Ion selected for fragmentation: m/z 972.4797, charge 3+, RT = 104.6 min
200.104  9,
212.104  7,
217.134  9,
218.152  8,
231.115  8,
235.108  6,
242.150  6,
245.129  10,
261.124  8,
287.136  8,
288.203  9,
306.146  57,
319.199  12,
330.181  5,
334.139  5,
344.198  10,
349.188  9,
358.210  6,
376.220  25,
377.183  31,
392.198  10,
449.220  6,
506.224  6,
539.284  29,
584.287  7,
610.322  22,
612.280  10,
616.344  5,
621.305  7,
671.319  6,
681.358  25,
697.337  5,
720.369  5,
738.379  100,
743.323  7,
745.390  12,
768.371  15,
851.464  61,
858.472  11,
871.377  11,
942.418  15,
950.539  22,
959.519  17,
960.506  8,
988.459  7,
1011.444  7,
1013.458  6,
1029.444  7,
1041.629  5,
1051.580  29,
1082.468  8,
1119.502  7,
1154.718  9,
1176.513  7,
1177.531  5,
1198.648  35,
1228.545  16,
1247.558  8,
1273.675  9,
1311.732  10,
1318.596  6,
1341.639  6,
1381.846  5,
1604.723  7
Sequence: AAYAPFFGYMGAASAQIFTVLGAAYGTAK (highly likely, 90%)
PTMs: none; Molecular formula: C138H199N31O37S; Precursor mass error: -6.6 ppm; Explained intensity: 72%; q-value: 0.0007; Precursor neutral mass: 2914.417 Da; Stretches of unproven order: A1-Y3, P5-F6, G8-Y9, S14-Q16, A28-K29
Identified fragments: 200.104 = int(AQ), 217.134 = int(PF-CO), 218.152 = y2, 235.108 = int(AY), 242.150 = int(QI), 245.129 = int(PF), 287.136 = int(SAQ), 306.146 = b3, 319.199 = y3, 349.188 = a4, 358.210 = y4-H2O, 376.220 = y4, 377.183 = b4, 392.198 = int(PFF), 449.220 = int(PFFG), 539.284 = y5, 610.322 = y6, 612.280 = int(PFFGY), 621.305 = b6, 681.358 = y7, 720.369 = y8-H2O, 738.379 = y8, 743.323 = int(PFFGYM), 768.371 = b7, 851.464 = y9, 950.539 = y10, 988.459 = b9, 1051.580 = y11, 1119.502 = b10, 1176.513 = b11, 1198.648 = y12, 1247.558 = b12, 1311.732 = y13, 1318.596 = b13, 1604.723 = b16

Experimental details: Digestion of the proteins employed trypsin. Fragmentation technique: HCD.